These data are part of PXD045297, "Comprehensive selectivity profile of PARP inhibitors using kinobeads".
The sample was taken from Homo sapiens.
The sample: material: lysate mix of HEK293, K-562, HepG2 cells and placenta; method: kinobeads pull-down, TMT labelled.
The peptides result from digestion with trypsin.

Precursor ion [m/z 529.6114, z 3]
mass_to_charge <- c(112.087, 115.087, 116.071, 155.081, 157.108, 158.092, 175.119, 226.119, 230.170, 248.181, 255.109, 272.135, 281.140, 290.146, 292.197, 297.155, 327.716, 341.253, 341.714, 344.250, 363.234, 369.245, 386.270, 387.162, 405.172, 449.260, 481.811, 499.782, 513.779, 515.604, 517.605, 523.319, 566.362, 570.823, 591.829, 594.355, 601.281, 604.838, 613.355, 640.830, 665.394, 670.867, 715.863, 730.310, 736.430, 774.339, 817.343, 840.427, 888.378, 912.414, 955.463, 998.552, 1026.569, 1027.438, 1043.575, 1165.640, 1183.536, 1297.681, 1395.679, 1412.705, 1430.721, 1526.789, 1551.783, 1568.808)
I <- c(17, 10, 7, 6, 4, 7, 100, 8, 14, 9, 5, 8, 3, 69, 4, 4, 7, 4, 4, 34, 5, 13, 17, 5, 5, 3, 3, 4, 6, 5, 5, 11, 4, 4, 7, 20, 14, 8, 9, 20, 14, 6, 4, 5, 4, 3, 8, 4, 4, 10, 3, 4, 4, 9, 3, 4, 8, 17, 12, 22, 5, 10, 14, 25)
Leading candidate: [TMT6plex]-RPGAAASGERDDR
Certainty: 0.99
Modified residues: a TMT 6/10/11-plex tag on the N-terminus
Chemical formula: C60[13C]4H108N23[15N]O23
Calculated mass: 1585.8124 Da
Precursor error: +0.0 ppm
What each peak is: 112.087 immonium R-NH3, 155.081 int PG, 157.108 y1-H2O, 158.092 y1-NH3, 175.119 y1, 226.119 int PGA, 230.170 tag ion, 272.135 y2-H2O, 281.140 y4^2, 290.146 y2, 297.155 int PGAA, 341.714 b5^2, 386.270 b1, 387.162 y3-H2O, 405.172 y3, 449.260 b8^2, 513.779 b9^2, 523.319 b3-NH3, 591.829 b10^2, 594.355 b4-NH3, 601.281 y12^2, 640.830 b11-NH3^2, 665.394 b5-NH3, 730.310 y6-NH3, 736.430 b6-NH3, 817.343 y7-NH3, 888.378 y8-NH3, 1183.536 y12-H2O, 1297.681 b11, 1395.679 b12-NH3, 1412.705 b12